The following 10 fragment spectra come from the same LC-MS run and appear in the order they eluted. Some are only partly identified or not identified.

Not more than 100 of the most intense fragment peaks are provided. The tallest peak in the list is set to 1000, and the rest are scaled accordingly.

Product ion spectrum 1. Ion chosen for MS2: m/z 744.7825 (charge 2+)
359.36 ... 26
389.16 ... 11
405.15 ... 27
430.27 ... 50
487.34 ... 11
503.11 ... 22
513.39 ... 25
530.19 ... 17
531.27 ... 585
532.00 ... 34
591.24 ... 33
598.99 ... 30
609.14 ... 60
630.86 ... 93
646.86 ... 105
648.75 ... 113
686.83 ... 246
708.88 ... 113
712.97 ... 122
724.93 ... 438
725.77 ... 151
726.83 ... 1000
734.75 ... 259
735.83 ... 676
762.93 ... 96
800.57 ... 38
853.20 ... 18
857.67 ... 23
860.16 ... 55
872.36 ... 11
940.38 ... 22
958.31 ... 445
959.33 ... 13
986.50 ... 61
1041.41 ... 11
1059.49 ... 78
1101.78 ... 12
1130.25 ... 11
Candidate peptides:
* [TMT6plex]-EATPDGGEDS[Phospho]DS, 75%
* [TMT6plex]-EATPDGGEDSDS[Phospho], 25%
The doubt is over which residue is modified.
Fragment annotation under the best match:
- b1, 359.36
- y4-H3PO4, 405.15
- b2, 430.27
- y4, 503.11
- b3-H2O, 513.39
- b3, 531.27
- y6-H3PO4, 591.24
- precursor-H2O++, 735.83
- b6, 800.57
- b7, 857.67
- y9-H3PO4, 860.16
- y9-H2O, 940.38
- y9, 958.31
- y9 isotope, 959.33
- b8, 986.50
- y10, 1059.49

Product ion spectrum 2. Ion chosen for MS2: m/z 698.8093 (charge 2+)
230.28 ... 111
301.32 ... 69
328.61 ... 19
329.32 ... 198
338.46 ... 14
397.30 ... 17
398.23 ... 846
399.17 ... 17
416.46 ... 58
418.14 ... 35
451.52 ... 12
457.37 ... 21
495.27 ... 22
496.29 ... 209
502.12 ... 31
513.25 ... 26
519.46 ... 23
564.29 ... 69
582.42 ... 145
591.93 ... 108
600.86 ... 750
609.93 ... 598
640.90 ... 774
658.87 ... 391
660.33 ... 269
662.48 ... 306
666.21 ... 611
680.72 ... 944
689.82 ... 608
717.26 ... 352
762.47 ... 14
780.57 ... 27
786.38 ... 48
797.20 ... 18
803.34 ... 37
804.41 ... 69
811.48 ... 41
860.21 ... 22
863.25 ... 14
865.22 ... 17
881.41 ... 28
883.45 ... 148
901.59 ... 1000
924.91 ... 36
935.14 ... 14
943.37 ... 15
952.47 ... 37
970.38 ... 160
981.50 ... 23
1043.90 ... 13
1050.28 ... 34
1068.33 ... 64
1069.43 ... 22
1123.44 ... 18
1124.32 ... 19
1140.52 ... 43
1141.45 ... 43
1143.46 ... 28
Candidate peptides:
* [TMT6plex]-VS[Phospho]PSPTTY[Phospho]R, 95%
Chemical formula: C52[13C]4H92N13[15N]O23P2
Fragment annotation:
- a1, 301.32
- b1, 329.32
- b2-H3PO4, 398.23
- b2-H3PO4 isotope, 399.17
- y2, 418.14
- b3-H3PO4, 495.27
- b2, 496.29
- y3-NH3, 502.12
- y3, 519.46
- b4-H3PO4, 582.42
- b4-H2O, 662.48
- precursor-H2O++, 689.82
- y5, 717.26
- b6-H3PO4, 780.57
- y6-H2O, 786.38
- y6, 804.41
- b7-H3PO4, 881.41
- y7-H2O, 883.45
- y7, 901.59
- y8-H3PO4, 970.38
- y8, 1068.33
- y8 isotope, 1069.43

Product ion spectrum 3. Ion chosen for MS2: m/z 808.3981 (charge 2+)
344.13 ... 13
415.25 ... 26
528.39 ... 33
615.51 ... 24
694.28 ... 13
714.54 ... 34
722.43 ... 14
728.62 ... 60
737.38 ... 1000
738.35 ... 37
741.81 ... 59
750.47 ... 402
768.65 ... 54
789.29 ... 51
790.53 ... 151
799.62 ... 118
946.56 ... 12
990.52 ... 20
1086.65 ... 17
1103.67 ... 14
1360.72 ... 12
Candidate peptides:
* [TMT6plex]-NALSVTTTS[Phospho]QER, 45%
* [TMT6plex]-NALSVT[Phospho]TTSQER, 15%
* [TMT6plex]-NALSVTT[Phospho]TSQER, 15%
* [TMT6plex]-NALSVTTT[Phospho]SQER, 10%
The doubt is over which residue is modified.
Fragment annotation under the best match:
- b3, 528.39
- b4, 615.51
- b5, 714.54
- precursor-H2O++, 799.62
- y9-H3PO4, 990.52
- b9-H3PO4, 1086.65
- y10-H3PO4, 1103.67

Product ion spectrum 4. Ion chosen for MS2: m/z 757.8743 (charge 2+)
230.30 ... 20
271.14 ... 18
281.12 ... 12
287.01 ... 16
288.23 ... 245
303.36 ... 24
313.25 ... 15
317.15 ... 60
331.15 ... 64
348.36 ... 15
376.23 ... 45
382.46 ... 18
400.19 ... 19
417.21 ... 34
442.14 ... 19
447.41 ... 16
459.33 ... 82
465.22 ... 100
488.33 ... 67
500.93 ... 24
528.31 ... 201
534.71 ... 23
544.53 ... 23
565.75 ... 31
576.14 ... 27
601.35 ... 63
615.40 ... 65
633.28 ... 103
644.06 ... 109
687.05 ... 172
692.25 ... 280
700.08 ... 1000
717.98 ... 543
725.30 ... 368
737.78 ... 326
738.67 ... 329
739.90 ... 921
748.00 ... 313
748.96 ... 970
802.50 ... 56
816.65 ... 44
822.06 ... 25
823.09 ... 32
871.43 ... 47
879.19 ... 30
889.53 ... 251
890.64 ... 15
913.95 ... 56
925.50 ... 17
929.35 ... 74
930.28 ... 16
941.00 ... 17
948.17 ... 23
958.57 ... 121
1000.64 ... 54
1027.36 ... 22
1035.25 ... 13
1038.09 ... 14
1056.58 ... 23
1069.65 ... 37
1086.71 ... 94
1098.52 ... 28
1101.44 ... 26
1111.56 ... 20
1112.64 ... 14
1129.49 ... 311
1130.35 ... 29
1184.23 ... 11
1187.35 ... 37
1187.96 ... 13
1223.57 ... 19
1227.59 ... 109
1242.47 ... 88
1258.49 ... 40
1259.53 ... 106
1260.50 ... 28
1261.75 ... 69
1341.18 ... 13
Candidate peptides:
* [TMT6plex]-TQS[Phospho]SSNLAELR, 45%
* [TMT6plex]-TQSS[Phospho]SNLAELR, 35%
* [TMT6plex]-TQSSS[Phospho]NLAELR, 20%
The doubt is over which residue is modified.
Fragment annotation under the best match:
- y2, 288.23
- a1, 303.36
- b1, 331.15
- y3, 417.21
- b2, 459.33
- y4, 488.33
- b3-H3PO4, 528.31
- y5, 601.35
- b4-H3PO4, 615.40
- precursor-H2O++, 748.96
- y7, 802.50
- b6-H3PO4, 816.65
- y8-H2O, 871.43
- y8, 889.53
- y8 isotope, 890.64
- b7-H3PO4, 929.35
- b7-H3PO4 isotope, 930.28
- y9-H3PO4, 958.57
- b8-H3PO4, 1000.64
- b7, 1027.36
- y9, 1056.58
- y10-H3PO4, 1086.71
- b8, 1098.52
- b9-H3PO4, 1129.49
- b9-H3PO4 isotope, 1130.35
- b9, 1227.59
- b10-H3PO4, 1242.47

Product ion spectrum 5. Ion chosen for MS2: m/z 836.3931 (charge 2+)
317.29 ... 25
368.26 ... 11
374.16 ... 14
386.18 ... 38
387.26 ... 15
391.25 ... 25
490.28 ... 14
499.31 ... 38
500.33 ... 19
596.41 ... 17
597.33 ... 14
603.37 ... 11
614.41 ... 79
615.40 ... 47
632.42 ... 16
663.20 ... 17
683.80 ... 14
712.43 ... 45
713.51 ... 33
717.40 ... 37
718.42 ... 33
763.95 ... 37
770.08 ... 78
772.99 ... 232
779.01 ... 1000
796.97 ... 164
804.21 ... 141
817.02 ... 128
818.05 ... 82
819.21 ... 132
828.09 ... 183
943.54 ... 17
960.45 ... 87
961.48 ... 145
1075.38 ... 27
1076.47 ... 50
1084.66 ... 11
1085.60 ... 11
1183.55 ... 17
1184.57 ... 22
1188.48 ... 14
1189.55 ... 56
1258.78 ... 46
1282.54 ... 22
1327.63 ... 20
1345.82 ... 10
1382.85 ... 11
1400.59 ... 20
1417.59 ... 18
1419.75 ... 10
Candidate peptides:
* [TMT6plex]-SS[Phospho]IDNENLVSER, 80%
* [TMT6plex]-S[Phospho]SIDNENLVSER, 20%
The doubt is over which residue is modified.
Fragment annotation under the best match:
- b1, 317.29
- b2-H3PO4, 386.18
- y3, 391.25
- y4, 490.28
- b3-H3PO4, 499.31
- y5, 603.37
- b4-H3PO4, 614.41
- b4, 712.43
- y6, 717.40
- y8, 960.45
- y9, 1075.38
- b8-H3PO4, 1084.66
- b9-H3PO4, 1183.55

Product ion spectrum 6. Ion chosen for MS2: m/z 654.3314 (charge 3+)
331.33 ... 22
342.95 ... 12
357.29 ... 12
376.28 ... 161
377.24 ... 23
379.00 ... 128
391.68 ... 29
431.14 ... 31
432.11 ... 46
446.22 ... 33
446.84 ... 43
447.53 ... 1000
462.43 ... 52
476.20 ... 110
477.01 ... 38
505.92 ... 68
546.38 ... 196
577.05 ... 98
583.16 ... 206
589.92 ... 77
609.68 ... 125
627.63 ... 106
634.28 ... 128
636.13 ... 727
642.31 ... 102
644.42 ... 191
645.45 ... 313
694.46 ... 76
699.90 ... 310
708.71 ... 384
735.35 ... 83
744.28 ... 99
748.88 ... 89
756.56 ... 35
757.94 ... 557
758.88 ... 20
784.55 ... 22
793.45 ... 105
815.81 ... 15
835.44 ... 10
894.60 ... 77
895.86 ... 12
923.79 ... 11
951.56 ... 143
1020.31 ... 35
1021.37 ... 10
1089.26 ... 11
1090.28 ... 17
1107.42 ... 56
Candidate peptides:
* [TMT6plex]-TPTSS[Phospho]PASS[Phospho]PLVAK[TMT6plex], 60%
* [TMT6plex]-TPTS[Phospho]SPASS[Phospho]PLVAK[TMT6plex], 20%
* [TMT6plex]-TPT[Phospho]SSPASS[Phospho]PLVAK[TMT6plex], 10%
The doubt is over which residue is modified.
Fragment annotation under the best match:
- b1, 331.33
- y1, 376.28
- y1 isotope, 377.24
- y5++, 379.00
- y2, 447.53
- y6++, 462.43
- b7++, 476.20
- y7++, 505.92
- y3, 546.38
- y9++, 589.92
- b11++, 708.71
- b13-H3PO4++, 744.28
- b12-H2O++, 748.88
- y5, 756.56
- b12++, 757.94
- b13-H2O++, 784.55
- b13++, 793.45
- b7, 951.56
- b9-H3PO4, 1107.42

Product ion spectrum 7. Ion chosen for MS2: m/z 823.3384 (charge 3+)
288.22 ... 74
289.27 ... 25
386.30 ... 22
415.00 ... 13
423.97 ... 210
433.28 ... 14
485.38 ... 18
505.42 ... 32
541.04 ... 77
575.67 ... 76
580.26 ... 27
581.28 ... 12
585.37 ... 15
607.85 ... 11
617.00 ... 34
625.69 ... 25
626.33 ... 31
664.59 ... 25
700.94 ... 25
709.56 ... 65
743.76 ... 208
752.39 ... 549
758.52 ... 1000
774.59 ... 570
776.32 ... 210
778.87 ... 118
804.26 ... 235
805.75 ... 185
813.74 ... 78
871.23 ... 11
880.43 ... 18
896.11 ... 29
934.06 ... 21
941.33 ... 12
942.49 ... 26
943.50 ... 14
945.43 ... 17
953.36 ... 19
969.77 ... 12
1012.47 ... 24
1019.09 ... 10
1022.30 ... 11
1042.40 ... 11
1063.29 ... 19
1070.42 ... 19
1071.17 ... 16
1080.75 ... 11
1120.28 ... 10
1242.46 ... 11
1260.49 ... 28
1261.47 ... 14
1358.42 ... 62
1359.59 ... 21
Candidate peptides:
* [TMT6plex]-RFPTDYAS[Phospho]TS[Phospho]EDEFGSNR, 85%
* [TMT6plex]-RFPTDYAST[Phospho]S[Phospho]EDEFGSNR, 10%
The doubt is over which residue is modified.
Chemical formula: C96[13C]4H149N26[15N]O42P2
Fragment annotation under the best match:
- b1, 386.30
- b5++, 423.97
- b7++, 541.04
- b8-H3PO4++, 575.67
- y5, 580.26
- y5 isotope, 581.28
- b10++, 758.52
- b13-H3PO4++, 896.11

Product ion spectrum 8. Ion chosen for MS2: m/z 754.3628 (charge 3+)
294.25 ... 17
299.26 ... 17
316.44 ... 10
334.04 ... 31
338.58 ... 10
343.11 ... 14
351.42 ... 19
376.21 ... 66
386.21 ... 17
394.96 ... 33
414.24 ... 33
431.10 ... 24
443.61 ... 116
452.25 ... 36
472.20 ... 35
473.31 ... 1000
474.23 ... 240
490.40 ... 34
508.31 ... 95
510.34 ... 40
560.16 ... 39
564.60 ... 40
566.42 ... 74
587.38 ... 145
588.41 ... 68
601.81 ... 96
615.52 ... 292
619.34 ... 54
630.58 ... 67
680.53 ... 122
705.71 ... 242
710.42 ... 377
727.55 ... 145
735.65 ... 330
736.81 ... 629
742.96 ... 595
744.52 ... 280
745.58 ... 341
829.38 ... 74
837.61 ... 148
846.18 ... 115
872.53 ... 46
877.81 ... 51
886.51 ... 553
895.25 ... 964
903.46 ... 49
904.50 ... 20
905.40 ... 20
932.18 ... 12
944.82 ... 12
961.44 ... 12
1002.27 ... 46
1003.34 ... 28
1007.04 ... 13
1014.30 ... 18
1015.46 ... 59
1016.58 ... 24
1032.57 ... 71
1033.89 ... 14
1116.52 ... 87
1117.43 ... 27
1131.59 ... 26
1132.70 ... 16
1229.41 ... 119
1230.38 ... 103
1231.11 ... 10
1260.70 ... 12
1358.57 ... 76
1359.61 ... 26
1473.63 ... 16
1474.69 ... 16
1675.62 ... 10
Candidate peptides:
* [TMT6plex]-LFES[Phospho]SENIEDSNNPK[TMT6plex], 70%
* [TMT6plex]-LFESS[Phospho]ENIEDSNNPK[TMT6plex], 30%
The doubt is over which residue is modified.
Fragment annotation under the best match:
- y1, 376.21
- y5++, 394.96
- y6++, 452.25
- y2, 473.31
- y2 isotope, 474.23
- b2, 490.40
- b8-H3PO4++, 566.42
- y3, 587.38
- y3 isotope, 588.41
- b8++, 615.52
- b3, 619.34
- y13-H3PO4++ or b12++, 837.61
- b13-H3PO4++, 846.18
- y13++, 886.51
- b13++, 895.25
- y6, 903.46
- y7-NH3, 1015.46
- y7-NH3 isotope, 1016.58
- y7, 1032.57
- b7, 1116.52
- b7 isotope, 1117.43
- b8-H3PO4, 1131.59
- b8-H3PO4 isotope, 1132.70
- b8, 1229.41
- b8 isotope, 1230.38
- b9-H3PO4, 1260.70
- b9, 1358.57
- b9 isotope, 1359.61
- b10, 1473.63
- b10 isotope, 1474.69

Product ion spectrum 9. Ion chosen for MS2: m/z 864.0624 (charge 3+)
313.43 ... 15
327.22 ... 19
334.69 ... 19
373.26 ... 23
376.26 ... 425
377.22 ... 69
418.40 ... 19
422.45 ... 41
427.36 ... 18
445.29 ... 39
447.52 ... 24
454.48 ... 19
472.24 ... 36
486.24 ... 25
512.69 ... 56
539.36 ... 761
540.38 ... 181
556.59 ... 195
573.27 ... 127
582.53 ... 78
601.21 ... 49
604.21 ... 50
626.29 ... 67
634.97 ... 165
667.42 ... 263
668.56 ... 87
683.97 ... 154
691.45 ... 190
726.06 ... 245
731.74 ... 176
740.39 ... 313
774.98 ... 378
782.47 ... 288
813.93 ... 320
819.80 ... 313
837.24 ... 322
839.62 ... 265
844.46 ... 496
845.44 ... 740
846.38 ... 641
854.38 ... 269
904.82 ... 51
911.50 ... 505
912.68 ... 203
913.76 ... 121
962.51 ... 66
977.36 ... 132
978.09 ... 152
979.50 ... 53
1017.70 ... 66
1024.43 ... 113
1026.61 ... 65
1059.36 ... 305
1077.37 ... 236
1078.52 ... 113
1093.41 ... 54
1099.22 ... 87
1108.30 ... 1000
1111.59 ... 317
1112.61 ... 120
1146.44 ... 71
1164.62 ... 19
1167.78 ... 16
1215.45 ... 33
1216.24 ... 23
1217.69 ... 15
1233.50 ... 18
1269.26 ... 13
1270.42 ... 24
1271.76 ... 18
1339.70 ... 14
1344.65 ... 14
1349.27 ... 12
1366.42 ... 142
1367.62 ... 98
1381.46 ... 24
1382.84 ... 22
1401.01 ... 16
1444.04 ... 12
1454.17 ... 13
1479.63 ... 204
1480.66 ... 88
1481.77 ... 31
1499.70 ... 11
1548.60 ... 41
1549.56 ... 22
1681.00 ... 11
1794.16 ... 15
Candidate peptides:
* [TMT6plex]-TGS[Phospho]NIS[Phospho]GASSDISLDEQYK[TMT6plex], 75%
* [TMT6plex]-T[Phospho]GSNIS[Phospho]GASSDISLDEQYK[TMT6plex], 20%
The doubt is over which residue is modified.
Fragment annotation under the best match:
- y1, 376.26
- y1 isotope, 377.22
- y2, 539.36
- y2 isotope, 540.38
- y7++, 556.59
- b10++, 626.29
- b11-H3PO4++, 634.97
- y3, 667.42
- y3 isotope, 668.56
- b11++, 683.97
- b12-H3PO4++, 691.45
- b12++, 740.39
- b13-H2O++, 774.98
- b5, 782.47
- y14++, 904.82
- y5, 911.50
- y5 isotope, 912.68
- b16++, 962.51
- b17-H3PO4++, 977.36
- b8-H3PO4, 979.50
- y6, 1024.43
- b17++, 1026.61
- b8-H2O or b18-H3PO4++, 1059.36
- b8, 1077.37
- b8 isotope, 1078.52
- b18-H2O++, 1099.22
- b18++, 1108.30
- y7, 1111.59
- y7 isotope, 1112.61
- b9-H2O, 1146.44
- y9, 1339.70
- b11, 1366.42
- b11 isotope, 1367.62
- b12, 1479.63
- b12 isotope, 1480.66
- b13-H2O, 1548.60
- b13-H2O isotope, 1549.56

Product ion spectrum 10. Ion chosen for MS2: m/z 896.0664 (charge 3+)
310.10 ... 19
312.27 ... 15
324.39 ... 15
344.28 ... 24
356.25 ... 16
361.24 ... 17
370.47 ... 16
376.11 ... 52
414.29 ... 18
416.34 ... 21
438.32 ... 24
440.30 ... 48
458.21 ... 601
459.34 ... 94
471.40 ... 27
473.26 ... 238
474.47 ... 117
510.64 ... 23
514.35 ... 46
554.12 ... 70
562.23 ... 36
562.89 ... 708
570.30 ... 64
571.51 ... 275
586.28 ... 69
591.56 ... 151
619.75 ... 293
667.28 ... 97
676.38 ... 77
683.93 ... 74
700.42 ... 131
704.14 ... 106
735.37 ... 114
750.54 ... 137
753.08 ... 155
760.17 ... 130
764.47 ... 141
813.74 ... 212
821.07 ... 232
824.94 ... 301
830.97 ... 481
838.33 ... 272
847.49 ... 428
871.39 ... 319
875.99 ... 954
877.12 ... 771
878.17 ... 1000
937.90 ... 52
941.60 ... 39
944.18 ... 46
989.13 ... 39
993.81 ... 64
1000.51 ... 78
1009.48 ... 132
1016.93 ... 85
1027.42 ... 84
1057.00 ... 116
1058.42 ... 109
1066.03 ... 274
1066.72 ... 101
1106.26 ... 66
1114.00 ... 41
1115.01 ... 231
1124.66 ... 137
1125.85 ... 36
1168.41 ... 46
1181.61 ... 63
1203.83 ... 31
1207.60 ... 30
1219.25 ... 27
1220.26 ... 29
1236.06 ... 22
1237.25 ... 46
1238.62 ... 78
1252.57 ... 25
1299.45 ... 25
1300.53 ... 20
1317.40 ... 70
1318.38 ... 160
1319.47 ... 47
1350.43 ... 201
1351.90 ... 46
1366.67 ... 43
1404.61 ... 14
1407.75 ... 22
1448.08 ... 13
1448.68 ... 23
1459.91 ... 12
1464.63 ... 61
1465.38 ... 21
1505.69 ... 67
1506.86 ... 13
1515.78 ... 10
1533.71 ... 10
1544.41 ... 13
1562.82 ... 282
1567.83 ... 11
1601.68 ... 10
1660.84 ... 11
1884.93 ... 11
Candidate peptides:
* [TMT6plex]-LGADGAGS[Phospho]TES[Phospho]LGGPPETELPEGR, 70%
* [TMT6plex]-LGADGAGS[Phospho]T[Phospho]ESLGGPPETELPEGR, 15%
* [TMT6plex]-LGADGAGST[Phospho]ES[Phospho]LGGPPETELPEGR, 10%
The doubt is over which residue is modified.
Fragment annotation under the best match:
- y3-NH3, 344.28
- y4-H2O, 440.30
- y4, 458.21
- y4 isotope, 459.34
- b3, 471.40
- y9++, 514.35
- y10++, 562.89
- y5, 571.51
- b4, 586.28
- y11++, 591.56
- y12++ or b11-H3PO4++, 619.75
- y6, 700.42
- y14++, 760.17
- b9-H3PO4, 941.60
- b19-H3PO4++ or y9-H2O, 1009.48
- y9, 1027.42
- b19++, 1058.42
- b20-H3PO4++, 1066.03
- b20-H2O++, 1106.26
- b20++ or b21-H3PO4++, 1115.01
- y10, 1124.66
- y10 isotope, 1125.85
- y11, 1181.61
- b23-H3PO4++, 1207.60
- b22-H2O++, 1219.25
- y12, 1238.62
- y13, 1351.90
- b13-H3PO4, 1407.75
- b12, 1448.68
- b14-H3PO4, 1464.63
- b13, 1505.69
- b13 isotope, 1506.86
- b14, 1562.82

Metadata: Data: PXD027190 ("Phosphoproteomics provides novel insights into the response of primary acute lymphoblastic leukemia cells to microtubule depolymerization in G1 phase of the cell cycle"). Sample source (organism): Homo sapiens. The study asks which protein expression and phosphorylation changes follow microtubule depolymerization by vincristine in G1-phase primary acute lymphoblastic leukemia cells. Elutriated G1 cells were treated with vehicle or vincristine for 12 h, with or without palbociclib pretreatment to block death induction, in biological triplicate and measured by TMT-multiplexed phosphoproteomics and total proteomics. Experimental condition: strain: ALL-5 primary acute lymphoblastic leukemia cells; material: cells (G1 phase, elutriated); health: acute lymphoblastic leukemia; medium: Iscove's Modified Dulbecco's Medium with supplements; extract: phosphopeptide enriched (TiO2 and Fe-NTA). Peptides were produced with trypsin as the protease. Acquired on Orbitrap Fusion Lumos. Fragments were measured at unit resolution, so match them within 0.5 m/z.